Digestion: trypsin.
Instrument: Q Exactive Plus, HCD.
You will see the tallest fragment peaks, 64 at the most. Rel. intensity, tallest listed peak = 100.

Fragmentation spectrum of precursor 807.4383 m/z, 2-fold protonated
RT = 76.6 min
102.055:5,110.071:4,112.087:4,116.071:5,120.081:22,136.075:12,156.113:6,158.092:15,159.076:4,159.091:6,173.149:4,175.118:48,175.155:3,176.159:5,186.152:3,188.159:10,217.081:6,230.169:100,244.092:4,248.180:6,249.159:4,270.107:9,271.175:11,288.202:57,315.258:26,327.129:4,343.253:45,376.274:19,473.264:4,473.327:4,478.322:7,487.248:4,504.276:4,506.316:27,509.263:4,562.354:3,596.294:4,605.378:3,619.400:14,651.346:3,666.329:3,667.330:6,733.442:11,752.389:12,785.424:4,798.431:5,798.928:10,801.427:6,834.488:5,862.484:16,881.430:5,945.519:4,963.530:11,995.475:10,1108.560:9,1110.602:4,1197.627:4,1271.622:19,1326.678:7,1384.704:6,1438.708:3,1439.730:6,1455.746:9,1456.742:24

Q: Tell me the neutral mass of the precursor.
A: Take the m/z, subtract 1.00728, multiply what remains by 2, and you get 1612.862 Da.

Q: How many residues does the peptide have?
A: The peptide is 11 residues long.

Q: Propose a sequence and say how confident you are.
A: (tmt)-LYLNETFSELR, confident

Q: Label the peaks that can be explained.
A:
mz,ion
175.118,y1
288.202,y2
504.276,y4
651.346,y5
752.389,y6
881.430,y7
995.475,y8
1108.560,y9
1271.622,y10
343.253,b1
506.316,b2
619.400,b3
733.442,b4
862.484,b5
963.530,b6
1110.602,b7
1197.627,b8
1326.678,b9
158.092,y1-NH3
271.175,y2-NH3
487.248,y4-NH3
945.519,b6-H2O
315.258,a1
478.322,a2
834.488,a5
798.431,prec-H2O²⁺
798.928,prec-NH3²⁺
217.081,int. SE
244.092,int. NE
102.055,imm(E)
112.087,imm(R-NH3)
120.081,imm(F)
136.075,imm(Y)
230.169,intact tag